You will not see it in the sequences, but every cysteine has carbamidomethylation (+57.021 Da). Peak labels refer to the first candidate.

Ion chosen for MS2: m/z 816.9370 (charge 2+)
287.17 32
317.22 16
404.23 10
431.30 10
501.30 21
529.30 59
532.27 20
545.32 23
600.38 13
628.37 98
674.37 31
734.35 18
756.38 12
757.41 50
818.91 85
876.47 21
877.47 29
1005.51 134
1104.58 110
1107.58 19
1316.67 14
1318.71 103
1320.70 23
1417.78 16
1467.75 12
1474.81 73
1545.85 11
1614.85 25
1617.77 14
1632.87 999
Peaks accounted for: y3+ at 317.22 | y5+ at 545.32 | y6+ at 674.37 | y8+ at 876.47 | y9+ at 1005.51 | y10+ at 1104.58 | y11+ at 1318.71 | y12+ at 1417.78 | y13+ at 1474.81 | y14+ at 1545.85 | b5+ at 529.30 | b6+ at 628.37 | b7+ at 757.41 | b12+ at 1316.67 | a5+ at 501.30 | a6+ at 600.38 | p+ at 1632.87
Peptide matches:
  SAGVK[+86.0368]VETTEDLVAK | good, 90%
Modifications: hydroxyisobutyrylation on K5
Precursor mass error: -1.4 ppm
Explained intensity: 85%
Bonds covered: 10 of 14
From protein: Electron transfer flavoprotein subunit beta (Etfb, Q9DCW4)
Position in protein: 234-248
Protein's organism: Mus musculus
Observed mass: 1631.859 Da
Order not fixed by the main ion series: D11-L12, V13-K15

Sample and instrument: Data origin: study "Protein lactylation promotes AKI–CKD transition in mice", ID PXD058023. The biological material was derived from Mus musculus. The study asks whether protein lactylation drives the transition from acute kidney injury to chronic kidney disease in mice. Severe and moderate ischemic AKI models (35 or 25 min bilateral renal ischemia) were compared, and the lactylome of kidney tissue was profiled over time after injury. Sample details: material: kidney. Peptides were generated by digestion with trypsin. The spectra were recorded on timsTOF Pro. The software merged each recognised isotope cluster into one peak at charge 1.